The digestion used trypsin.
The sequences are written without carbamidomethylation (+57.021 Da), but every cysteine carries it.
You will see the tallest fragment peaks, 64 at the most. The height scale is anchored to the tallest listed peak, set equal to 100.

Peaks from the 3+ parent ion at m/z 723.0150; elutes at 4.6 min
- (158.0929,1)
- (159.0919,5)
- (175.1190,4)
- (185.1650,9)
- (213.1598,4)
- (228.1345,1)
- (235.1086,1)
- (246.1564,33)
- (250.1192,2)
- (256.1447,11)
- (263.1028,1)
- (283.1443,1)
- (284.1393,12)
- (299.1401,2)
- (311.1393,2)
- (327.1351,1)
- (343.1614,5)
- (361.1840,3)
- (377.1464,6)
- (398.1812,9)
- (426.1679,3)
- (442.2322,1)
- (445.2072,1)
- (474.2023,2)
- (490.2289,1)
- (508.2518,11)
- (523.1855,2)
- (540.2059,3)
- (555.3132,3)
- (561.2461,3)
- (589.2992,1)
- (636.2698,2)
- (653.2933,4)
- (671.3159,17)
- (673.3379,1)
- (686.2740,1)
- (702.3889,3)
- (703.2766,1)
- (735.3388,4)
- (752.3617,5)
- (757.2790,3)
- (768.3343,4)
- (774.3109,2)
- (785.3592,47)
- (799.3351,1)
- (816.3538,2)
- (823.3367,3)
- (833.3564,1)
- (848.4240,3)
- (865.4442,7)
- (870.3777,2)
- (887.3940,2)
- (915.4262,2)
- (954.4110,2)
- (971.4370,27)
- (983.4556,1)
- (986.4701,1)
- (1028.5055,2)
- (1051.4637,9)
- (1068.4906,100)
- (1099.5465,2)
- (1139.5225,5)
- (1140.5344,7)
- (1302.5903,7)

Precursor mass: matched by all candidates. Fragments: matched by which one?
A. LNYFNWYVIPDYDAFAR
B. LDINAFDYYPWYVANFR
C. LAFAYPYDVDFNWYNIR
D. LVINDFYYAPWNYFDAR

LVINDFYYAPWNYFDAR, labeled D. b and y ions matched to peaks: 3 for A, 1 for B, 4 for C and 16 for D.

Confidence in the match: 0.99
Ion assignments:
* 158.0929 = y1-NH3
* 159.0919 = W immonium
* 175.1190 = y1
* 185.1650 = a2
* 213.1598 = b2
* 228.1345 = int IN
* 235.1086 = int YA
* 246.1564 = y2
* 256.1447 = int PW-CO
* 263.1028 = int DF
* 283.1443 = int FY-CO
* 284.1393 = int PW
* 299.1401 = int YY-CO
* 311.1393 = int FY
* 327.1351 = int YY
* 343.1614 = int IND
* 361.1840 = y3
* 377.1464 = int NDF
* 398.1812 = int PWN
* 426.1679 = int DFY
* 442.2322 = int VIND
* 474.2023 = int FYY
* 490.2289 = int INDF
* 508.2518 = y4
* 540.2059 = int NDFY
* 555.3132 = b5
* 561.2461 = int PWNY
* 671.3159 = y5
* 702.3889 = b6
* 768.3343 = y6-NH3
* 785.3592 = y6
* 823.3367 = int PWNYFD
* 848.4240 = b7-NH3
* 865.4442 = b7
* 954.4110 = y7-NH3
* 971.4370 = y7
* 1028.5055 = b8
* 1051.4637 = y8-NH3
* 1068.4906 = y8
* 1099.5465 = b9
* 1139.5225 = y9
* 1140.5344 = y9 iso1
* 1302.5903 = y10